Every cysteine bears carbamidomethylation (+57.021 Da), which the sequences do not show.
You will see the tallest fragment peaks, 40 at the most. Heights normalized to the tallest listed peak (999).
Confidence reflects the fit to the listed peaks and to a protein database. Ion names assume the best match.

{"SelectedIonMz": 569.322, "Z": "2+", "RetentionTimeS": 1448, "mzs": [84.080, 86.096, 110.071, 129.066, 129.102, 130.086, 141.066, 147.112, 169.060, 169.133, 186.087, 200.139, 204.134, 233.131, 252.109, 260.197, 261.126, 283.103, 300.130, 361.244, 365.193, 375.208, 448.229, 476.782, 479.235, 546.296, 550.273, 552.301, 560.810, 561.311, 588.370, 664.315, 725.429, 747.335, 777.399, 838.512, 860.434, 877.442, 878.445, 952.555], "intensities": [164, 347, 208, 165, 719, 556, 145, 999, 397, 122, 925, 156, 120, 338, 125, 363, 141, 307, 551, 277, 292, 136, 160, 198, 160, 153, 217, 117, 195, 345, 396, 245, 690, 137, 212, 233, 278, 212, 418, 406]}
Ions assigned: immonium K-NH3 (84.080) | immonium L/I (86.096) | immonium H (110.071) | y1-H2O+ (129.102) | y1-NH3+ (130.086) | y1+ (147.112) | b2-NH3+ (169.060) | b2+ (186.087) | internal HN (252.109) | y2+ (260.197) | b3-NH3+ (283.103) | b3+ (300.130) | y3+ (361.244) | internal NLH (365.193) | y8++ (476.782) | internal NLHN (479.235) | b5+ (550.273) | prec-NH3++ (560.810) | y5+ (588.370) | b6+ (664.315) | y6+ (725.429) | b7+ (777.399) | y7+ (838.512) | b8-H2O+ (860.434) | b8+ (878.445) | y8+ (952.555)
Sequences that fit: {"GQNLHNITIK": "firm, 99%"}
Modified residues: none
Cleavages seen: 8 of 9
Order not shown by the fragments: G1-Q2

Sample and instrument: The sample was obtained from Prevotella intermedia ATCC 25611 = DSM 20706. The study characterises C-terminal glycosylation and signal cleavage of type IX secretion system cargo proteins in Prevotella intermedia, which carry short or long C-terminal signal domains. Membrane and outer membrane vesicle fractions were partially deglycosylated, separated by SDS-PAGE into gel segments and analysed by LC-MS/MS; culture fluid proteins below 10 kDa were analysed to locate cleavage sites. Conditions of this sample: strain: ATCC 25611; medium: brain-heart infusion and tryptic soy broth with hemin, vitamin K and cysteine; time: 24 h growth. Digestion enzyme: trypsin. Which instrument? Orbitrap Fusion Lumos.